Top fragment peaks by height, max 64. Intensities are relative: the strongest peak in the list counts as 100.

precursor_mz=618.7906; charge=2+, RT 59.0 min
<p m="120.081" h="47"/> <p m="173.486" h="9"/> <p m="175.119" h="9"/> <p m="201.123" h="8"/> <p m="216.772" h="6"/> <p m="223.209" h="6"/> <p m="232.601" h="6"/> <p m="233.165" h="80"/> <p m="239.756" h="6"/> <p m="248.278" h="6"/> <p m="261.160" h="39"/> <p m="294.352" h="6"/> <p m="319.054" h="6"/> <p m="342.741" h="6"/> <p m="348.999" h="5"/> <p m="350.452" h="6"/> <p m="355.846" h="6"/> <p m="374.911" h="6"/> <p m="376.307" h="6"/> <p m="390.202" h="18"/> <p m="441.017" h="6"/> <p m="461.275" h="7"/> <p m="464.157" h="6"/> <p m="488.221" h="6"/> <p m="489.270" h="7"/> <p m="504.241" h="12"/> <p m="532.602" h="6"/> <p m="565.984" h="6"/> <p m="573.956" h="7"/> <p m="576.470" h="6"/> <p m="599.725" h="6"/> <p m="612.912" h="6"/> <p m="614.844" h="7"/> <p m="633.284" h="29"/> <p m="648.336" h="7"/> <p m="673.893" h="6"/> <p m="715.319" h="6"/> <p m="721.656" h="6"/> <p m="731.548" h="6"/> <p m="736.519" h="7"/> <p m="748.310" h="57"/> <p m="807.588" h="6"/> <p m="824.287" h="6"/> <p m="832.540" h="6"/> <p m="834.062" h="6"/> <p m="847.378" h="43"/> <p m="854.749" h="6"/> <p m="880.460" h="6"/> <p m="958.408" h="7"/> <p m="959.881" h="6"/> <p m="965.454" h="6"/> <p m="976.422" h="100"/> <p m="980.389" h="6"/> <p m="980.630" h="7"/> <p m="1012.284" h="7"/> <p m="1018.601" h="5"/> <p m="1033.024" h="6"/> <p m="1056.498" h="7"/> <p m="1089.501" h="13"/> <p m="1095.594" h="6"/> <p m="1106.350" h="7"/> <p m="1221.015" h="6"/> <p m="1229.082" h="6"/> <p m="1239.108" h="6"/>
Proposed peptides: {"FLEVDEEAER": 0.99}
Error: -0.3 ppm
Bonds covered: 7 of 9
From protein: Ribosomal protein S1 homologue (S1, Q70DX8)
Species: Chlamydomonas reinhardtii
Neutral mass: 1235.567 Da
Residues whose order the peaks leave open: E7-E9
What each peak is: 175.119 y(1) | 504.241 y(4) | 633.284 y(5) | 748.310 y(6) | 847.378 y(7) | 976.422 y(8) | 1089.501 y(9) | 261.160 b(2) | 390.202 b(3) | 489.270 b(4) | 958.408 y(8)-H2O | 233.165 a(2) | 461.275 a(4) | 120.081 immonium F

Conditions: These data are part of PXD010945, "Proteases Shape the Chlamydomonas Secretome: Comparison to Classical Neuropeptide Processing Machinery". The sample comes from Chlamydomonas reinhardtii. Recorded for this sample: material: soluble secretome of mating gametes; extract: SDS-PAGE gel slice, tryptic digest. Digestion was done with trypsin. The spectra were recorded on Orbitrap Fusion.